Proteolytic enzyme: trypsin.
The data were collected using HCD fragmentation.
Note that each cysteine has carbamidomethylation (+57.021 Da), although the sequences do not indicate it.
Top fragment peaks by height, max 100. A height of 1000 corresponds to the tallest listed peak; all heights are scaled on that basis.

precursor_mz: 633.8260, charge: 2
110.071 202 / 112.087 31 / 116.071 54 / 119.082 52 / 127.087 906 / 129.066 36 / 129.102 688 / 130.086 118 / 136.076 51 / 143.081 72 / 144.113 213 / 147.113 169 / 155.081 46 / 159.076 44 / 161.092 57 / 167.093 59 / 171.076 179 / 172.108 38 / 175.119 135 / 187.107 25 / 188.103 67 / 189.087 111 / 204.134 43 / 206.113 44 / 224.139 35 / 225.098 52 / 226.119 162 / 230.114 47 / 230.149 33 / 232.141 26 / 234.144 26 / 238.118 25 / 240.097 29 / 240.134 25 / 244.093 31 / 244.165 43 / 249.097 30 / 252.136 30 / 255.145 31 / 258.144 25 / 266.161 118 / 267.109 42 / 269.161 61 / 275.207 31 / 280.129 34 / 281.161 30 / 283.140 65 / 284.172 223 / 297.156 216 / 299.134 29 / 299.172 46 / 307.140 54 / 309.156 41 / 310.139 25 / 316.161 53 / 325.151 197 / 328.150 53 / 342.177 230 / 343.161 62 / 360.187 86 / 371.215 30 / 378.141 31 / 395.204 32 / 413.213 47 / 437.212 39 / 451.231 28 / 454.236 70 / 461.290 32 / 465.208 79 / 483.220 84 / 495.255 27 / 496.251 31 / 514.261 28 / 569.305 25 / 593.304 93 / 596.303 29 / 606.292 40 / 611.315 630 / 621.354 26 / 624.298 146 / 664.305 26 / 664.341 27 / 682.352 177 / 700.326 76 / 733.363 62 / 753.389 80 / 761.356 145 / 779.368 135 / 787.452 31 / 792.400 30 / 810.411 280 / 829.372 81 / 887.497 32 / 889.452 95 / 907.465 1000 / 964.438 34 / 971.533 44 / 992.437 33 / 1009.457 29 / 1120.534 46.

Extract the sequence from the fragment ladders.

Precursor neutral mass is 1265.637 Da (m/z 633.8260, charge state 2+).

Start at 19.018 (water plus a proton) and follow the y series from the C-terminus:
y1 147.113: +128.095 = K
y2 284.172: +137.059 = H
y3 413.213: +129.041 = E
y5 611.315: +198.102 = perhaps P + T (order unknown)
y6 682.352: +71.037 = A
y? 810.411: +128.059 = perhaps Q, or A + G (order unknown)
y? 907.465: +97.054 = P
Difference between MH+ and the last y ion: 359.18 = an open gap

Starting from a proton (1.007), the b series reads from the N-terminus:
b? 360.187: +359.180 = an open gap
b? 514.261: +154.074 = perhaps G + P (order unknown)
b? 753.389: +239.128 = an open gap
b? 1120.534: +367.145 = an open gap
Taking water and the last b ion from MH+ leaves 128.10 = K

From b 514.261, y 810.411 and the neutral mass: 57.02 = G
From b 514.261, y 682.352 and the neutral mass: 71.04 = A
From b 753.389, y 611.315 and the neutral mass: 97.05 = P
From b 753.389, y 413.213 and the neutral mass: 101.05 = T

Combined: [359.180]PGAAPTEHK. These steps give only the mass of each gap.

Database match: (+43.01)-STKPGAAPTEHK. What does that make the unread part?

(+43.01)-STK accounts for the 359.180 gap (calc. 359.180).
Total: 1265.636 Da calculated, 1265.637 Da from the precursor.

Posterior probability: 90%
Other candidates: STK(+43.01)PGAAPTEHK 5%
Labelled peaks for the leading candidate: 147.11 -> y1 +K, 284.17 -> y2 +H, 413.21 -> y3 +E, 611.32 -> y5 +PT, 682.35 -> y6 +A, 810.41 -> y8 +GA, 907.47 -> y9 +P, 454.24 -> y9^2, 360.19 -> b3 +(+43.01)-STK, 514.26 -> b5 +PG, 753.39 -> b8 +AAP, 1120.53 -> b11 +TEH, 129.10 -> y1-18, 130.09 -> y1-17, 266.16 -> y2-18, 395.20 -> y3-18, 593.30 -> y5-18, 664.34 -> y6-18, 792.40 -> y8-18, 889.45 -> y9-18, 342.18 -> b3-18, 343.16 -> b3-17, 496.25 -> b5-18, 226.12 -> PGA internal, 240.13 -> AAP internal, 297.16 -> PGAA internal, 310.14 -> PTE-18 internal, 328.15 -> PTE internal, 465.21 -> PTEH internal, 495.26 -> PGAAPT internal, 110.07 -> Imm-H